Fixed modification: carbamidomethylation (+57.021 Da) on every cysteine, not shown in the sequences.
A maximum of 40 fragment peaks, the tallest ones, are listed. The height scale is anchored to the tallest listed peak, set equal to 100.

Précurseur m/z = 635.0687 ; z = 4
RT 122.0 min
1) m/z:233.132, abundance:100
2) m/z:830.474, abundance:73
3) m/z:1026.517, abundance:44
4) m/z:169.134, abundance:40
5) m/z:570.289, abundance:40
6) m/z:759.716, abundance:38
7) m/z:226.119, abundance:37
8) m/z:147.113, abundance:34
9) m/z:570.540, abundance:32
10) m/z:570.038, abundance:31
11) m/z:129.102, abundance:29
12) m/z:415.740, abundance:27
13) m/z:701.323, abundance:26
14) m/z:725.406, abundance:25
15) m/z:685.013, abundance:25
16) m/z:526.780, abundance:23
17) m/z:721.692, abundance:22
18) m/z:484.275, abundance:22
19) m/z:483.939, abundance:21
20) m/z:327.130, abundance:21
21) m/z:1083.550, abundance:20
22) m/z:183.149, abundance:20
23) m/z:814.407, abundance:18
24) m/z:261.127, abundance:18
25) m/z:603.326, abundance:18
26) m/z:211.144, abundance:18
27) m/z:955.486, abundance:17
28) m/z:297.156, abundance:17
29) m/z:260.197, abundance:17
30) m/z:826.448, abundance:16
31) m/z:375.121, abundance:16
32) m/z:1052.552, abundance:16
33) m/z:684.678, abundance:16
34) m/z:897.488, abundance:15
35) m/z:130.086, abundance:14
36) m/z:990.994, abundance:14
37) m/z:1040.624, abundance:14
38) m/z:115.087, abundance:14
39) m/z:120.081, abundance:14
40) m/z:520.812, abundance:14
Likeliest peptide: M(+15.99)LPQAATEDDIRGQLQSHGVQAR
Match probability: 60%
Assignments:
1) m/z:233.132, abundance:100, ann:a2
2) m/z:830.474, abundance:73, ann:none
3) m/z:1026.517, abundance:44, ann:y19^2
4) m/z:169.134, abundance:40, ann:none
5) m/z:570.289, abundance:40, ann:y21^4 M+1
6) m/z:759.716, abundance:38, ann:y21^3
7) m/z:226.119, abundance:37, ann:none
8) m/z:147.113, abundance:34, ann:none
9) m/z:570.540, abundance:32, ann:y21^4 M+2
10) m/z:570.038, abundance:31, ann:y21^4
11) m/z:129.102, abundance:29, ann:none
12) m/z:415.740, abundance:27, ann:none
13) m/z:701.323, abundance:26, ann:none
14) m/z:725.406, abundance:25, ann:y13^2
15) m/z:685.013, abundance:25, ann:y19^3 M+1
16) m/z:526.780, abundance:23, ann:none
17) m/z:721.692, abundance:22, ann:none
18) m/z:484.275, abundance:22, ann:y13^3 M+1
19) m/z:483.939, abundance:21, ann:y13^3
20) m/z:327.130, abundance:21, ann:none
21) m/z:1083.550, abundance:20, ann:none
22) m/z:183.149, abundance:20, ann:none
23) m/z:814.407, abundance:18, ann:none
24) m/z:261.127, abundance:18, ann:b2
25) m/z:603.326, abundance:18, ann:none
26) m/z:211.144, abundance:18, ann:none
27) m/z:955.486, abundance:17, ann:y17^2
28) m/z:297.156, abundance:17, ann:int. PQA
29) m/z:260.197, abundance:17, ann:none
30) m/z:826.448, abundance:16, ann:none
31) m/z:375.121, abundance:16, ann:none
32) m/z:1052.552, abundance:16, ann:none
33) m/z:684.678, abundance:16, ann:y19^3
34) m/z:897.488, abundance:15, ann:none
35) m/z:130.086, abundance:14, ann:none
36) m/z:990.994, abundance:14, ann:y18^2
37) m/z:1040.624, abundance:14, ann:none
38) m/z:115.087, abundance:14, ann:none
39) m/z:120.081, abundance:14, ann:none
40) m/z:520.812, abundance:14, ann:none

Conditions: Taxonomy: Homo sapiens. Experimental condition: material: cell line; strain: A2780. Digestion protease: trypsin. Ions fragmented via HCD.